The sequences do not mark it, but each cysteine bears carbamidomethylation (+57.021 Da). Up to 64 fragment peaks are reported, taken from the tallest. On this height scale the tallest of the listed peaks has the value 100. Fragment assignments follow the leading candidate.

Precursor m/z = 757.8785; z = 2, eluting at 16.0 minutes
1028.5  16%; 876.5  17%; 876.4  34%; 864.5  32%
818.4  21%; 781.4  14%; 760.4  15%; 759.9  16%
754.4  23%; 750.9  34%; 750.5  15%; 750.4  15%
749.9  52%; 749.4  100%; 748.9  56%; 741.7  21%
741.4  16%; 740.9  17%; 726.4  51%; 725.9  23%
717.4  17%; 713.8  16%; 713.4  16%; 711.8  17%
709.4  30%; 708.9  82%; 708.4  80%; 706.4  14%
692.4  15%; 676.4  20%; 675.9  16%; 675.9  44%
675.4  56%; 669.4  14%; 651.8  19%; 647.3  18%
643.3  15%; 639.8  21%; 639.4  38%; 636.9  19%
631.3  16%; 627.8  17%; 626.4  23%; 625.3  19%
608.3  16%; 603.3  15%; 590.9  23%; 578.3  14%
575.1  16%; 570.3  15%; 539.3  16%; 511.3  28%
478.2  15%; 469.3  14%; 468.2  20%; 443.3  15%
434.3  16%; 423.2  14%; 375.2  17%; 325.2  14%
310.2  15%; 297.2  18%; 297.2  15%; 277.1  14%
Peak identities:
423.2 → y(3) +QEM[Oxidation]
876.4 → y(7)
603.3 → y(10)++ +NTN
708.4 → y(12)++ +PL
310.2 → b(3) +VPL
639.4 → b(6) +NTN
864.5 → b(8) +PK
675.4 → b(12)++
277.1 → y(2)-H2O
748.9 → precursor-H2O++
Possible sequences:
1. VPLNTNPKEVQEM[Oxidation] (very likely)
Theoretical neutral mass: 1513.7446 Da | Protein match: Alpha-adducin (ADD1, P35611) | Position in protein: 490-502 | Peptide ends: one end was not made by the enzyme

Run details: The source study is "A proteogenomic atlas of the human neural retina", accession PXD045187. Origin (species): Homo sapiens. Sample details: material: neural retina; clinical group: healthy (no visual impairment). Protease used: chymotrypsin. Instrument of acquisition: timsTOF Pro 2. Low-resolution MS/MS; allow 0.5 m/z on fragment masses.